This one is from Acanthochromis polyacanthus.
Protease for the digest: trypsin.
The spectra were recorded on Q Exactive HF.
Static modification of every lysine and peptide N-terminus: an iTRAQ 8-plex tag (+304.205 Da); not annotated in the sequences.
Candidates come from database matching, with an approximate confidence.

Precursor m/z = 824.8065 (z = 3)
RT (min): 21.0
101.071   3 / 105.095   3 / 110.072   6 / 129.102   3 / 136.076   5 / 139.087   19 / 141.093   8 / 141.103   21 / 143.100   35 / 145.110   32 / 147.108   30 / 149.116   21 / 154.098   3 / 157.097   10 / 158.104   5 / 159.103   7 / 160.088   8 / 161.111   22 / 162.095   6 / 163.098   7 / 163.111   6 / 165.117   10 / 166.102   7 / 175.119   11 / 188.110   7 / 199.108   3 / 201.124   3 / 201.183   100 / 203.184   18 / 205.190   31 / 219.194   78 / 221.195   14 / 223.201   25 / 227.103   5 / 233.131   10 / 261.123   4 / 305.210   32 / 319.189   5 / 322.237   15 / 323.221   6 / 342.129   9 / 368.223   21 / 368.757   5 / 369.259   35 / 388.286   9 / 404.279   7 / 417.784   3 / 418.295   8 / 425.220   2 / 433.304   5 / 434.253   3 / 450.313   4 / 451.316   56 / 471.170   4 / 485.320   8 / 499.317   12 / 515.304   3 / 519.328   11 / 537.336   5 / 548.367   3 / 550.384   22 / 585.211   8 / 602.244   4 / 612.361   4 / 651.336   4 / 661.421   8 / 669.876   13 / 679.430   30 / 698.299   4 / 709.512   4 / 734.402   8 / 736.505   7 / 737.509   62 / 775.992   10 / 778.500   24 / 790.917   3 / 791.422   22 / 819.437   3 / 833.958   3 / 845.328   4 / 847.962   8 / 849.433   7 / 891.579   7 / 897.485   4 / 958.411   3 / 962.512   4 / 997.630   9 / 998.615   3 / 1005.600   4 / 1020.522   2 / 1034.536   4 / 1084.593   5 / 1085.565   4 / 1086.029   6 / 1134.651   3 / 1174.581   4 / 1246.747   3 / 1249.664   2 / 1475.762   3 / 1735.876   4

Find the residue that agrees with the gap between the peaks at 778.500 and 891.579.
That is a gap of 113.079, so it matches leucine or isoleucine (L/I) (residue mass 113.084).

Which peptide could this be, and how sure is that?
KPYPEDENLVEVK
Chance of being right: 99%

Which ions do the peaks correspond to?
ion	m/z
b1	737.509
y1	451.316
b1(2+)	369.259
tag ion	305.210
y3	679.430
y4	778.500
y2	550.384
b8(2+)	791.422
b6(2+)	669.876
b3(2+)	499.317
b3	997.630
int(PED)	342.129
int(PEDEN)	585.211
b9(2+)	847.962
b7(2+)	734.402
y3-18	661.421
y5	891.579
imm(Y)	136.076
y1-18	433.304
int(PEDENL)	698.299
b10(2+)	897.485
y12	1735.876
int(PYPED)	602.244
b5(2+)	612.361
int(PEDE)	471.170
a1	709.512
y7	1134.651
y10	1475.762
b2(2+)	417.784

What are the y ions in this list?
y1, y2, y3, y4, y5, y7, y10 and y12.